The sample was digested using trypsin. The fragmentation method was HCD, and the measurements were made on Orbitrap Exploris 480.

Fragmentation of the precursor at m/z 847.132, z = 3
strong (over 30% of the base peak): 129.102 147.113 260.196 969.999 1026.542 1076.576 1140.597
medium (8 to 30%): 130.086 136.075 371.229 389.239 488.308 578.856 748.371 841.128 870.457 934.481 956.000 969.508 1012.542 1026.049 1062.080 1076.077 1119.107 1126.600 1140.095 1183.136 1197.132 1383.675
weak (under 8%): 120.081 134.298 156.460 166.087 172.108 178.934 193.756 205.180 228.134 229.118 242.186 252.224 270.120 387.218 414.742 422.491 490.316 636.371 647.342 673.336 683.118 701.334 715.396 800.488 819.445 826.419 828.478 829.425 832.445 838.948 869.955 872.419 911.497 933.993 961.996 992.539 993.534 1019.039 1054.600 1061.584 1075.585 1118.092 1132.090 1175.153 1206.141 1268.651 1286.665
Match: MVRTINLYYNN[Deamidated]RTVQAIVELK [98%]
Elemental formula: C113H187N31O33S; Monoisotopic mass: 2538.3628 Da; Share of listed intensity explained: 69%; Backbone bonds with an ion: 12 of 20; Observed mass: 2538.374 Da; Order not fixed by the main ion series: M1-R3, T4-N6, Y8-N10, R12-V14
Fragment ions: {"y1-H2O": 129.102, "y1-NH3": 130.086, "imm. Y": 136.075, "y1": 147.113, "internal IN": 228.134, "internal VE": 229.118, "y2-H2O": 242.186, "y2": 260.196, "y3-H2O": 371.229, "b3": 387.218, "y3": 389.239, "b7(2+)": 414.742, "y4": 488.308, "y10(2+)": 578.856, "y11(2+)": 636.371, "b6": 715.396, "y7": 800.488, "b7": 828.478, "p-H2O(3+)": 841.128, "b14(2+)": 870.457, "b15(2+)": 934.481, "b16(2+)": 969.999, "b17(2+)": 1026.542, "b18(2+)": 1076.077, "b18(2+) iso1": 1076.576, "b19-NH3(2+)": 1132.090, "b19(2+)": 1140.597, "b20(2+)": 1197.132, "b10": 1268.651, "b11": 1383.675}